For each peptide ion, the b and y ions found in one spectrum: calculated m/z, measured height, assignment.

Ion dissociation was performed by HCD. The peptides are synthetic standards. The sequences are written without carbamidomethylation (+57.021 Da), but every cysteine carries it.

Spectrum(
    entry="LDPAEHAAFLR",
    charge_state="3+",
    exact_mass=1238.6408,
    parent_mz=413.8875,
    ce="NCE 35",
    peakList={175.1190: (630, "y1"), 229.1183: (379, "b2"), 288.2030: (115, "y2"), 326.1711: (63, "b3"), 357.7059: (898, "y6++"), 422.2272: (142, "y7++"), 435.2714: (346, "y3"), 457.7458: (490, "y8++"), 563.7856: (81, "y10++"), 577.3456: (1000, "y5"), 714.4045: (684, "y6"), 843.4471: (379, "y7"), 914.4843: (281, "y8")}
)

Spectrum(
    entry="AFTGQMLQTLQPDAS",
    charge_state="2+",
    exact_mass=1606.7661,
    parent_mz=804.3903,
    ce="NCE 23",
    peakList={177.0870: (28, "y2"), 389.1667: (1000, "y4"), 505.2405: (39, "b5"), 517.2253: (161, "y5"), 636.2810: (49, "b6"), 731.3570: (93, "y7"), 749.3651: (88, "b7"), 859.4156: (72, "y8"), 877.4236: (104, "b8"), 972.4996: (40, "y9"), 978.4713: (76, "b9"), 1091.5554: (135, "b10"), 1219.6140: (376, "b11")}
)

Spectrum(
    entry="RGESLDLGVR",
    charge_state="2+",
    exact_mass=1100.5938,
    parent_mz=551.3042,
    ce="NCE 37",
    peakList={175.1190: (523, "y1"), 214.1299: (18, "b2"), 274.1874: (16, "y2"), 329.6614: (18, "b6++"), 331.2088: (39, "y3"), 343.1725: (71, "b3"), 386.2034: (10, "b7++"), 414.7141: (16, "b8++"), 430.2045: (35, "b4"), 444.2929: (1000, "y4"), 543.2885: (414, "b5"), 559.3198: (57, "y5"), 658.3155: (946, "b6"), 672.4039: (31, "y6"), 759.4359: (107, "y7"), 771.3995: (63, "b7"), 828.4210: (349, "b8"), 888.4785: (46, "y8"), 927.4894: (105, "b9"), 945.5000: (199, "y9")}
)

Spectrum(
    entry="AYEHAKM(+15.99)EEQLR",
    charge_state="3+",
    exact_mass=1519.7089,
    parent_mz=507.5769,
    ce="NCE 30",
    peakList={175.1190: (280, "y1"), 235.1077: (369, "b2"), 288.2030: (89, "y2"), 416.2616: (195, "y3"), 501.2092: (40, "b4"), 510.7608: (283, "y8++"), 545.3042: (421, "y4"), 579.2902: (1000, "y9++"), 643.8115: (975, "y10++"), 674.3468: (461, "y5"), 700.3413: (110, "b6"), 725.3432: (491, "y11++"), 1020.5143: (348, "y8")}
)

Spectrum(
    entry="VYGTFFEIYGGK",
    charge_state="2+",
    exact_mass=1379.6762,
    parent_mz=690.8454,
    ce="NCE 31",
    peakList={147.1128: (142, "y1"), 204.1343: (77, "y2"), 261.1557: (398, "y3"), 263.1390: (528, "b2"), 320.1605: (187, "b3"), 421.2082: (56, "b4"), 424.2191: (688, "y4"), 537.3031: (318, "y5"), 666.3457: (322, "y6"), 813.4141: (607, "y7"), 960.4825: (409, "y8"), 1061.5303: (186, "y9"), 1118.5516: (1000, "y10")}
)

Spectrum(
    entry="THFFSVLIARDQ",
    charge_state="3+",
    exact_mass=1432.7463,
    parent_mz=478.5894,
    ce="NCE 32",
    peakList={147.0764: (378, "y1"), 239.1139: (306, "b2"), 262.1034: (55, "y2"), 386.1823: (345, "b3"), 418.2045: (108, "y3"), 489.2416: (930, "y4"), 533.2507: (154, "b4"), 602.3256: (1000, "y5"), 620.2827: (197, "b5"), 715.4097: (300, "y6"), 719.3511: (176, "b6"), 832.4352: (105, "b7")}
)

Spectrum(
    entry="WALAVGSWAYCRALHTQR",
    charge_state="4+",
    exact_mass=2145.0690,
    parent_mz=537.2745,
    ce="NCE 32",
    peakList={175.1190: (59, "y1"), 181.0996: (13, "y4+++"), 258.1237: (261, "b2"), 271.1457: (29, "y4++"), 303.1775: (6, "y2"), 371.2078: (65, "b3"), 402.2050: (19, "y9+++"), 404.2252: (49, "y3"), 425.8840: (33, "y10+++"), 441.2568: (7, "y7++"), 442.2449: (24, "b4"), 487.9105: (42, "y11+++"), 516.9211: (27, "y12+++"), 521.2722: (79, "y8++"), 535.9283: (68, "y13+++"), 541.2841: (54, "y4"), 568.9511: (78, "y14+++"), 592.6301: (26, "y15+++"), 598.3348: (6, "b6"), 602.8038: (358, "y9++"), 638.3224: (612, "y10++"), 654.3682: (29, "y5"), 685.3668: (7, "b7"), 725.4053: (20, "y6"), 731.3621: (257, "y11++"), 774.8781: (178, "y12++"), 803.3888: (1000, "y13++"), 803.4034: (1000, "b14++"), 852.9230: (396, "y14++"), 888.4415: (314, "y15++")}
)

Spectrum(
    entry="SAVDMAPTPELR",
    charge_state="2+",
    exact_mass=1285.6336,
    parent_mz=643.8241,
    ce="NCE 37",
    peakList={159.0764: (268, "b2"), 175.1190: (148, "y1"), 258.1448: (71, "b3"), 288.2030: (221, "y2"), 356.7030: (24, "y6++"), 373.1718: (132, "b4"), 392.2216: (2, "y7++"), 417.2456: (5, "y3"), 504.2122: (18, "b5"), 514.2984: (140, "y4"), 575.2494: (7, "b6"), 615.3461: (34, "y5"), 712.3988: (1000, "y6"), 783.4359: (332, "y7"), 914.4764: (191, "y8"), 1029.5034: (239, "y9"), 1128.5718: (27, "y10")}
)

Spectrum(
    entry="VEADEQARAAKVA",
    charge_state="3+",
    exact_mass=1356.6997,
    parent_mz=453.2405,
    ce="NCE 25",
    peakList={189.1234: (48, "y2"), 229.1183: (272, "b2"), 300.1554: (14, "b3"), 308.2005: (3, "y6++"), 317.2183: (18, "y3"), 343.7190: (7, "y7++"), 388.2554: (4, "y4"), 407.7483: (20, "y8++"), 415.1823: (4, "b4"), 459.2926: (5, "y5"), 472.2696: (70, "y9++"), 529.7831: (120, "y10++"), 565.3016: (1000, "y11++"), 585.2991: (104, "b11++"), 615.3937: (7, "y6"), 629.8229: (482, "y12++"), 634.8333: (5, "b12++"), 686.4308: (13, "y7"), 1041.4960: (4, "b10"), 1058.5588: (3, "y10")}
)

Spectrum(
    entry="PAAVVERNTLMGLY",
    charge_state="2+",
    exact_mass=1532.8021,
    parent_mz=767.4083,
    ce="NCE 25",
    peakList={169.0972: (100, "b2"), 182.0812: (163, "y1"), 240.1343: (178, "b3"), 295.1652: (124, "y2"), 339.2027: (184, "b4"), 352.1867: (93, "y3"), 438.2711: (71, "b5"), 469.7563: (158, "b9++"), 483.2272: (147, "y4"), 526.2984: (218, "b10++"), 567.3137: (31, "b6"), 591.8186: (185, "b11++"), 596.3112: (36, "y5"), 598.3106: (24, "y10++"), 620.3293: (1000, "b12++"), 676.8714: (296, "b13++"), 723.4148: (47, "b7"), 837.4577: (38, "b8"), 938.5054: (96, "b9"), 967.5030: (62, "y8"), 1051.5895: (364, "b10"), 1096.5455: (124, "y9"), 1182.6300: (298, "b11"), 1195.6140: (203, "y10"), 1239.6514: (265, "b12"), 1294.6824: (60, "y11"), 1352.7355: (55, "b13"), 1365.7195: (100, "y12"), 1436.7566: (27, "y13")}
)